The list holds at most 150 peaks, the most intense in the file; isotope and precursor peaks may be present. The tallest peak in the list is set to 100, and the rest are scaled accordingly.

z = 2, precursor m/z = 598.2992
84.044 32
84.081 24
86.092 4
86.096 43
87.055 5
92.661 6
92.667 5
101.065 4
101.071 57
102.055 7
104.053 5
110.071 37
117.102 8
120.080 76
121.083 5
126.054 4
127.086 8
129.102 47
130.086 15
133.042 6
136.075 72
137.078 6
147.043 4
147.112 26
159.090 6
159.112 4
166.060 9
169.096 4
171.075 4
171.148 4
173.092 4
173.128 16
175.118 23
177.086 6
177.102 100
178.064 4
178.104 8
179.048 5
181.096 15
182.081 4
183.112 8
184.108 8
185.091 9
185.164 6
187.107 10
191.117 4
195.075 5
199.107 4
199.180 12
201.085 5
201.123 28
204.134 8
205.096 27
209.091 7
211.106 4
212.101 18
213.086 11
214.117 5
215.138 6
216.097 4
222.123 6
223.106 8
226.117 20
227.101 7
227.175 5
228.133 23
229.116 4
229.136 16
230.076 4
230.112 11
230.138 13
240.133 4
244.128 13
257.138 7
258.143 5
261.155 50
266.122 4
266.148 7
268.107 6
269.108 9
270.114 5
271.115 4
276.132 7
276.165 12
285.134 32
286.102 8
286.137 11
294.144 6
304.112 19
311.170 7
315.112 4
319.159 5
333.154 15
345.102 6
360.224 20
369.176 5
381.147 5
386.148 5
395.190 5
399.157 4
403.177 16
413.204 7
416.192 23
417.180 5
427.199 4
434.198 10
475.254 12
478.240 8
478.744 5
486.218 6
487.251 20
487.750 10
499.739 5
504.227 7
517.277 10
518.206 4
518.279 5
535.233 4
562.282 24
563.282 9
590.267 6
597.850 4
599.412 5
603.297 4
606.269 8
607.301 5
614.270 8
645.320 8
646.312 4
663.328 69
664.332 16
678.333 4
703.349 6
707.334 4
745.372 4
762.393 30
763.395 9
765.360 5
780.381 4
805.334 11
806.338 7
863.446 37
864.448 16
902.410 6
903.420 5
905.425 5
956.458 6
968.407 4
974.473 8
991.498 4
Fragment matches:
imm(Q-NH3): 84.044
imm(K-NH3): 84.081
imm(N): 87.055
imm(Q): 101.071
imm(F): 120.080
imm(F) M+1: 121.083
y1-H2O: 129.102
y1-NH3: 130.086
y1: 147.112
a2: 177.102
a2 M+1: 178.104
b2: 205.096
y2-NH3: 244.128
y2: 261.155
int. TSD-H2O: 286.102
int. TSD: 304.112
b3: 333.154
y3: 360.224
b4-H2O: 416.192
b4-NH3: 417.180
b4: 434.198
y4: 475.254
y9-H2O(2+): 487.251
y9-H2O(2+) M+1: 487.750
y5: 562.282
y5 M+1: 563.282
y6-H2O: 645.320
y6: 663.328
y6 M+1: 664.332
y7-NH3: 745.372
y7: 762.393
y7 M+1: 763.395
y8: 863.446
y8 M+1: 864.448
y9-NH3: 974.473
y9: 991.498
Suggested sequence: GFQTVTSDVNK
Match confidence: high
Modifications: none
Elemental formula: C51H82N14O19
Calculated monoisotopic mass: 1194.5881 Da
Bond coverage: 9 of 10
Source protein: Serpin B5 (SERPINB5, P36952)
Organism: Homo sapiens
Residues the ladder does not order: G1-F2

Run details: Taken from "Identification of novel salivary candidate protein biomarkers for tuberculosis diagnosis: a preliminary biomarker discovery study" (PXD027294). Taxonomy: Homo sapiens. The sample: material: saliva. Proteolytic enzyme: trypsin. Spectra were acquired by HCD fragmentation; the instrument was Q Exactive.